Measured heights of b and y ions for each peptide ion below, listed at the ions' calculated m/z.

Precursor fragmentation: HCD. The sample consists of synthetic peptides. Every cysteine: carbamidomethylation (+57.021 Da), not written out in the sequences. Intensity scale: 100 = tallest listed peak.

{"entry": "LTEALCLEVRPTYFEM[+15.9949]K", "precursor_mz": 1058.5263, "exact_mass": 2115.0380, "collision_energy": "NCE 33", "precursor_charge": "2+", "mz": [147.113, 215.139, 294.148, 344.182, 415.219, 423.191, 528.303, 570.259, 688.333, 886.939, 931.423, 951.460, 985.474, 1087.524, 1185.630, 1186.593, 1315.635, 1383.730, 1428.719, 1546.793, 1588.750, 1693.862, 1772.871, 1822.904], "RelativeIntensity": [28, 59, 66, 47, 100, 15, 20, 17, 17, 8, 24, 12, 18, 17, 27, 45, 27, 12, 26, 9, 33, 22, 9, 29], "ion": ["y1", "b2", "y2", "b3", "b4", "y3", "b5", "y4", "b6", "y14++", "y7", "y15++", "b16++", "y8", "b10", "y9", "y10", "b12", "y11", "b13", "y12", "b14", "y14", "b15"]}

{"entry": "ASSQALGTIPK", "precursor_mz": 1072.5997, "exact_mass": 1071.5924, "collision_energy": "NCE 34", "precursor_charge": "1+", "mz": [147.113, 159.076, 244.166, 357.250, 374.167, 445.204, 458.297, 515.319, 558.288, 615.310, 628.403, 699.440, 716.357], "RelativeIntensity": [14, 4, 100, 20, 45, 64, 7, 32, 52, 12, 19, 10, 31], "ion": ["y1", "b2", "y2", "y3", "b4", "b5", "y4", "y5", "b6", "b7", "y6", "y7", "b8"]}

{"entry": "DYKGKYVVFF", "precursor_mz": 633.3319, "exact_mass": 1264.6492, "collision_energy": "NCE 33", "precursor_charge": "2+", "mz": [166.086, 279.098, 313.155, 427.724, 464.214, 477.258, 494.287, 550.792, 575.818, 592.309, 755.372, 854.441, 859.471, 953.509, 987.566], "RelativeIntensity": [79, 8, 100, 12, 6, 10, 10, 14, 7, 18, 21, 47, 14, 51, 8], "ion": ["y1", "b2", "y2", "b7++", "b4", "b8++", "y8++", "b9++", "y9++", "b5", "b6", "b7", "y7", "b8", "y8"]}

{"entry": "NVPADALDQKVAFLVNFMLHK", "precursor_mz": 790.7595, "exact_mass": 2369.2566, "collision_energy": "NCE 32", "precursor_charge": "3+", "mz": [147.113, 214.119, 284.172, 397.256, 501.284, 528.296, 675.365, 787.947, 789.408, 845.461, 888.476, 902.003, 937.521, 995.035, 1001.560, 1030.553, 1079.080, 1148.629, 1219.666, 1318.734, 1446.829, 1574.888], "RelativeIntensity": [11, 38, 23, 13, 4, 10, 12, 6, 29, 9, 26, 7, 11, 18, 17, 15, 100, 22, 29, 17, 6, 6], "ion": ["y1", "b2", "y2", "y3", "y8++", "y4", "y5", "y13++", "y6", "y14++", "y7", "y15++", "y16++", "y17++", "y8", "y18++", "y19++", "y9", "y10", "y11", "y12", "y13"]}

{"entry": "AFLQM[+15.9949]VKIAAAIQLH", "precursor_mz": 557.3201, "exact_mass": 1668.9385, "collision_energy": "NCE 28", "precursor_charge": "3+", "mz": [156.077, 219.113, 255.655, 269.161, 291.174, 326.692, 332.197, 362.211, 397.219, 417.731, 418.753, 474.273, 482.801, 509.791, 510.303, 532.335, 545.310, 580.828, 581.341, 605.852, 607.291, 652.378, 669.882, 701.400, 706.359, 723.415, 726.424, 799.958, 834.454, 836.499, 947.538, 964.594, 1018.575, 1063.662, 1089.613, 1160.650, 1210.698], "RelativeIntensity": [40, 38, 1, 11, 1, 2, 7, 2, 9, 5, 1, 5, 4, 5, 14, 3, 3, 2, 17, 16, 3, 23, 32, 1, 10, 17, 100, 8, 6, 7, 4, 2, 2, 1, 1, 1, 1], "ion": ["y1", "b2", "y4++", "y2", "y5++", "y6++", "b3", "y7++", "y3", "b7++", "y8++", "b8++", "y9++", "b9++", "y4", "y10++", "b10++", "b11++", "y5", "y11++", "b5", "y6", "y12++", "b13++", "b6", "y7", "y13++", "y14++", "b7", "y8", "b8", "y9", "b9", "y10", "b10", "b11", "y11"]}

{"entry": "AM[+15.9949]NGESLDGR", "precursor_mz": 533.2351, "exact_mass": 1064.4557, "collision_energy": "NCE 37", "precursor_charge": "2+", "mz": [175.119, 219.080, 232.140, 347.167, 460.251, 547.283, 676.326, 733.348, 847.390], "RelativeIntensity": [11, 23, 93, 20, 15, 54, 13, 38, 100], "ion": ["y1", "b2", "y2", "y3", "y4", "y5", "y6", "y7", "y8"]}

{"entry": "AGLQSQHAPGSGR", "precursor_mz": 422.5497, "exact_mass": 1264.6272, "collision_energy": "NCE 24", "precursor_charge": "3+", "mz": [129.066, 175.119, 237.127, 242.150, 341.175, 361.683, 376.194, 448.720, 473.247, 512.750, 544.284, 569.292, 597.802, 681.343], "RelativeIntensity": [18, 8, 26, 29, 30, 18, 10, 100, 96, 86, 15, 33, 99, 15], "ion": ["b2", "y1", "y5++", "b3", "y7++", "b7++", "y4", "y9++", "y5", "y10++", "y6", "y11++", "y12++", "y7"]}

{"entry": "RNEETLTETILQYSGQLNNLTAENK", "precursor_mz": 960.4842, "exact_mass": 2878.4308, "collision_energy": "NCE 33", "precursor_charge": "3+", "mz": [147.113, 261.156, 372.188, 390.198, 422.712, 461.235, 487.233, 529.237, 537.757, 562.283, 594.299, 630.284, 675.367, 743.368, 789.410, 796.402, 844.416, 903.453, 973.458, 1016.537, 1074.506, 1125.584, 1144.596, 1159.585, 1187.590, 1201.617, 1288.649, 1300.674, 1428.733, 1451.713, 1579.771], "RelativeIntensity": [24, 60, 33, 26, 19, 57, 8, 40, 32, 69, 7, 30, 23, 73, 23, 9, 43, 49, 58, 32, 100, 45, 8, 69, 93, 46, 38, 61, 44, 33, 8], "ion": ["y1", "y2", "b6++", "y3", "b7++", "y4", "b8++", "b4", "b9++", "y5", "b10++", "b5", "y6", "b6", "y7", "b13++", "b7", "y8", "b8", "y9", "b9", "y20++", "y10", "b20++", "b10", "y11", "y12", "b11", "b12", "y13", "y14"]}

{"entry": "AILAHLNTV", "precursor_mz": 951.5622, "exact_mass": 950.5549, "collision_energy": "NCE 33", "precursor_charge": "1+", "mz": [185.128, 298.213, 369.250, 506.309, 583.320, 619.393, 654.357, 733.436, 834.483], "RelativeIntensity": [18, 36, 19, 100, 36, 52, 16, 19, 11], "ion": ["b2", "b3", "b4", "b5", "y5", "b6", "y6", "b7", "b8"]}

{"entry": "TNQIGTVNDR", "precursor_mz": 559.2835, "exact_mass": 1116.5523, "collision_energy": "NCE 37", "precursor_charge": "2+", "mz": [175.119, 216.098, 290.146, 344.156, 404.189, 457.241, 503.257, 604.305, 661.326, 774.410, 902.469, 1016.512], "RelativeIntensity": [26, 26, 3, 22, 10, 1, 11, 10, 100, 36, 14, 1], "ion": ["y1", "b2", "y2", "b3", "y3", "b4", "y4", "y5", "y6", "y7", "y8", "y9"]}